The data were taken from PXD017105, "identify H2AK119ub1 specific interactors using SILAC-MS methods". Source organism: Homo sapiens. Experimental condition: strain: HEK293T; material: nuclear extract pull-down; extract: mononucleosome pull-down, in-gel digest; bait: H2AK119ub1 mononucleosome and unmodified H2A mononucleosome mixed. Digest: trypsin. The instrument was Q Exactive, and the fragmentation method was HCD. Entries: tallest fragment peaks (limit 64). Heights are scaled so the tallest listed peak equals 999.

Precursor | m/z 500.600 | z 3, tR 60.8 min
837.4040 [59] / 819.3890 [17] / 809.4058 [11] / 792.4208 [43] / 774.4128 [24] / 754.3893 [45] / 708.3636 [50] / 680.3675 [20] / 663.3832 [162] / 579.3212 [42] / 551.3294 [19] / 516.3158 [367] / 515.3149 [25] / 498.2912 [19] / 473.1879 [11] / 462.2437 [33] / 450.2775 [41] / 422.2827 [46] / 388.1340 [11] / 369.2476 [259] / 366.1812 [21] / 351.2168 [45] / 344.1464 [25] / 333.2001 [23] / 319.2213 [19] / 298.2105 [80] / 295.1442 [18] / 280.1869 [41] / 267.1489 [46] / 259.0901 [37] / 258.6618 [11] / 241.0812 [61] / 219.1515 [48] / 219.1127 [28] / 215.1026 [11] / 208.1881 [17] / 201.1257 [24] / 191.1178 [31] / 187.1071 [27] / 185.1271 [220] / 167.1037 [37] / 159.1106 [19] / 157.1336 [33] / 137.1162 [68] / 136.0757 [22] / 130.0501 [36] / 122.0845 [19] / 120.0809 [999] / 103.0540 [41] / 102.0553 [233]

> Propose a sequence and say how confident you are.
K[+8.0142]VDVEEEFFALR[+10.0083], probability 0.99

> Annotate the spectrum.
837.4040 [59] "b7" / 819.3890 [17] "b7-H2O" / 809.4058 [11] "a7" / 792.4208 [43] "y6" / 774.4128 [24] "y6-H2O" / 754.3893 [45] "none" / 708.3636 [50] "b6" / 680.3675 [20] "a6" / 663.3832 [162] "y5" / 579.3212 [42] "b5" / 551.3294 [19] "a5" / 516.3158 [367] "y4" / 515.3149 [25] "none" / 498.2912 [19] "none" / 473.1879 [11] "internal DVEE" / 462.2437 [33] "none" / 450.2775 [41] "b4" / 422.2827 [46] "a4" / 388.1340 [11] "internal EEE" / 369.2476 [259] "y3" / 366.1812 [21] "internal FFA" / 351.2168 [45] "none" / 344.1464 [25] "internal DVE" / 333.2001 [23] "b3-H2O" / 319.2213 [19] "none" / 298.2105 [80] "y2" / 295.1442 [18] "internal FF" / 280.1869 [41] "none" / 267.1489 [46] "internal FF-CO" / 259.0901 [37] "internal EE" / 258.6618 [11] "y4++" / 241.0812 [61] "internal EE-H2O" / 219.1515 [48] "none" / 219.1127 [28] "internal FA" / 215.1026 [11] "internal VD" / 208.1881 [17] "a2" / 201.1257 [24] "none" / 191.1178 [31] "internal FA-CO" / 187.1071 [27] "internal VD-CO" / 185.1271 [220] "y1" / 167.1037 [37] "b3-H2O++" / 159.1106 [19] "none" / 157.1336 [33] "none" / 137.1162 [68] "none" / 136.0757 [22] "none" / 130.0501 [36] "none" / 122.0845 [19] "none" / 120.0809 [999] "F immonium" / 103.0540 [41] "none" / 102.0553 [233] "E immonium"

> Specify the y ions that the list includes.
y1, y2, y3, y4, y5 and y6.

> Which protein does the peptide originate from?
Proliferation marker protein Ki-67 (MKI67, P46013), residues 1517 to 1528.

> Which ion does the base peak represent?
At m/z 120.0809: F immonium, corresponding to the immonium ion of phenylalanine.